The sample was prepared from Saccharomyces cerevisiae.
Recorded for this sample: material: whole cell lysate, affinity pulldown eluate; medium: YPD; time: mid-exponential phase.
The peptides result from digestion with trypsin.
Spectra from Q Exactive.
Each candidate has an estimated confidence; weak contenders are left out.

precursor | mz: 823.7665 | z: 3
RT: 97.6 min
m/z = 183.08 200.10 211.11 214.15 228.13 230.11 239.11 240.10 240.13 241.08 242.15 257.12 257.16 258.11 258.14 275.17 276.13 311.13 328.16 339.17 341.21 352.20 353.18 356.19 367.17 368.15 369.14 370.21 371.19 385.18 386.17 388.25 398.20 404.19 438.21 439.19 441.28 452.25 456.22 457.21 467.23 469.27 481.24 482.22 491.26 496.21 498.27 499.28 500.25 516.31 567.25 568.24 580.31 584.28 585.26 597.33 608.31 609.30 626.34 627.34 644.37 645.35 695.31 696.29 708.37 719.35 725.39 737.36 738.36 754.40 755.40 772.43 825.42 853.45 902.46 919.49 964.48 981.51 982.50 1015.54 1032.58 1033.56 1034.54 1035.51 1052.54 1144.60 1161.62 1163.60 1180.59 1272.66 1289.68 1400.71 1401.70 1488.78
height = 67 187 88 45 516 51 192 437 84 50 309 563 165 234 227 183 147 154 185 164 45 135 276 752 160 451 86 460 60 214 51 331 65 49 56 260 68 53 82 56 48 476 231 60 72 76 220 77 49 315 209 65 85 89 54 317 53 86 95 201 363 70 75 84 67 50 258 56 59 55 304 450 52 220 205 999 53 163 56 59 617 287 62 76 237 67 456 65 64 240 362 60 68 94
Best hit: VQQLQQQQAQQELFQQQLQK
Confidence: very strong
Molecular formula: C106H173N33O35; Error: +0.2 ppm; Intensity explained: 77%; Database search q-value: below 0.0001; Protein: Protein SLA2 (SLA2, P33338); Position in protein: 379-398; Precursor neutral mass: 2468.278 Da
Explained peaks:
| m/z | ion |
|---|---|
| 200.10 | int QA |
| 211.11 | b2-NH3 |
| 214.15 | int QL-CO |
| 228.13 | b2 |
| 230.11 | int QE-CO |
| 240.10 | int QE-H2O |
| 242.15 | int QL |
| 257.12 | int QQ |
| 257.16 | y2-H2O |
| 258.11 | int QE |
| 258.14 | y2-NH3 |
| 275.17 | y2 |
| 276.13 | int FQ |
| 328.16 | int QQA |
| 339.17 | b3-NH3 |
| 356.19 | b3 |
| 368.15 | int QQE-H2O |
| 370.21 | int QQL |
| 385.18 | int QQQ |
| 386.17 | int QQE |
| 388.25 | y3 |
| 404.19 | int FQQ |
| 441.28 | a4 |
| 452.25 | b4-NH3 |
| 456.22 | int QQQA |
| 457.21 | int AQQE |
| 469.27 | b4 |
| 498.27 | int QQLQ |
| 499.28 | y4-NH3 |
| 516.31 | y4 |
| 580.31 | b5-NH3 |
| 597.33 | b5 |
| 627.34 | y5-NH3 |
| 644.37 | y5 |
| 708.37 | b6-NH3 |
| 725.39 | b6 |
| 755.40 | y6-NH3 |
| 772.43 | y6 |
| 853.45 | b7 |
| 902.46 | y7-NH3 |
| 919.49 | y7 |
| 964.48 | b8-NH3 |
| 981.51 | b8 |
| 1032.58 | y8 |
| 1052.54 | b9 |
| 1144.60 | y9-NH3 |
| 1161.62 | y9 |
| 1180.59 | b10 |
| 1272.66 | y10-NH3 |
| 1289.68 | y10 |
| 1400.71 | y11-NH3 |
| 1401.70 | y11-NH3 M+1 |
| 1488.78 | y12 |